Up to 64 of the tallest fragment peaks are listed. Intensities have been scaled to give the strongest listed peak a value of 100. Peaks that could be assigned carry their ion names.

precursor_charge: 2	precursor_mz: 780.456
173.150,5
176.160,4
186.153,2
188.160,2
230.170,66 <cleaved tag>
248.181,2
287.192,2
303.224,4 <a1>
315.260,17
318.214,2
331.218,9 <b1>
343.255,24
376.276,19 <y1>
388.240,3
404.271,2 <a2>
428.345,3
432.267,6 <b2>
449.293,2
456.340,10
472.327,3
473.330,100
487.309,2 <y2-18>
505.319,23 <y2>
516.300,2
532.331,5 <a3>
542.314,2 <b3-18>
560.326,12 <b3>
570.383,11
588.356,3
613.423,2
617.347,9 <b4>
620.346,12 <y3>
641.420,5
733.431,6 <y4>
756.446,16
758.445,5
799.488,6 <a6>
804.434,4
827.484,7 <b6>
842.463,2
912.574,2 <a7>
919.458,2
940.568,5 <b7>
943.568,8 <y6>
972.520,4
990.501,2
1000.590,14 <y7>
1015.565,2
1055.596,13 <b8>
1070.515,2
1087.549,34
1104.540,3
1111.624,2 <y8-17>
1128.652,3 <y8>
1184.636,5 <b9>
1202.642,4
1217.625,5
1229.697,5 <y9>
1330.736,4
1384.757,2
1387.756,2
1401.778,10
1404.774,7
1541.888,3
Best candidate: [+229.1629]-TTQGPLIDEK[+229.1629]
Confidence: 99%
PTMs: a TMT 6/10/11-plex tag on the N-terminus and a TMT 6/10/11-plex tag on K10
Elemental formula: C63[13C]8H120N14[15N]2O22
Bonds covered: 8 of 9
Source protein: Succinate-semialdehyde dehydrogenase (ALDH5A1, A0A8P0TN58)
Protein positions: 354-363
Protein's organism: Canis lupus
Precursor neutral mass: 1558.897 Da

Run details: The sample was prepared from Canis lupus familiaris. Conditions of this sample: strain: MDCK-II. Digested with trypsin. Data were collected on Orbitrap Fusion Lumos.